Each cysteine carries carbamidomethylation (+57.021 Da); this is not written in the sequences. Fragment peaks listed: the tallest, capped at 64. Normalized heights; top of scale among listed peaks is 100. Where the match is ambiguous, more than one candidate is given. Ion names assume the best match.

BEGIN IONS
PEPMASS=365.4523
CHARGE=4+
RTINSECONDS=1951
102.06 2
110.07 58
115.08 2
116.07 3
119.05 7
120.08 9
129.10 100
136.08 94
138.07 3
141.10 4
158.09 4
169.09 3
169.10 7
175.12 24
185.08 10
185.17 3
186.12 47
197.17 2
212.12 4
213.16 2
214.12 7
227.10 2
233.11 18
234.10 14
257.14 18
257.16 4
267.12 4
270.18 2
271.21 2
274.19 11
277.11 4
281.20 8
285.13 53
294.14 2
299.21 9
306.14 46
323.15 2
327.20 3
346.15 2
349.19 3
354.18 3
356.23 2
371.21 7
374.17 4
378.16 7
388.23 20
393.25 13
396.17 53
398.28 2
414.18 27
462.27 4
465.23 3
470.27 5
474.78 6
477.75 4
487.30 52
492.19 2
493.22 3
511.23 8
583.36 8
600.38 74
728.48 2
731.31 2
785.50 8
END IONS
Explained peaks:
136.08: imm. Y
600.38: y5
110.07: imm. H
285.13: b2
396.17: b3-18
487.30: y4
186.12: int(GK)
414.18: b3
175.12: y1
388.23: y3
257.14: a2
393.25: y7^2+
274.19: y2
299.21: int(GKI)
120.08: imm. F
583.36: y5-17
785.50: y7
511.23: b4
214.12: int(VN)
371.21: y3-17
474.78: y8^2+
470.27: y4-17
374.17: int(FEP)
462.27: int(YGKI)
267.12: b2-18
477.75: b8-18^2+
257.16: y2-17
158.09: y1-17
327.20: int(IVN)
185.17: int(IV-28)
493.22: b4-18
349.19: int(YGK)
731.31: b6
398.28: int(GKIV)
356.23: y6-17^2+
213.16: int(IV)
227.10: int(EP)
102.06: imm. E
728.48: y6
Candidates, best first:
1) HFEPYGKIVNVR (secure)
Calculated mass: 1457.7779 Da; Share of listed intensity explained: 72%

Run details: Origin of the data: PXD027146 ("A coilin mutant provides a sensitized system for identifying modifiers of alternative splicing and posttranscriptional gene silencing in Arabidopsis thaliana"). The biological material was derived from Arabidopsis thaliana. Sample details: strain: Col-0; material: seedlings; time: 2 weeks old. The digestion used trypsin. Setup: Q Exactive, HCD.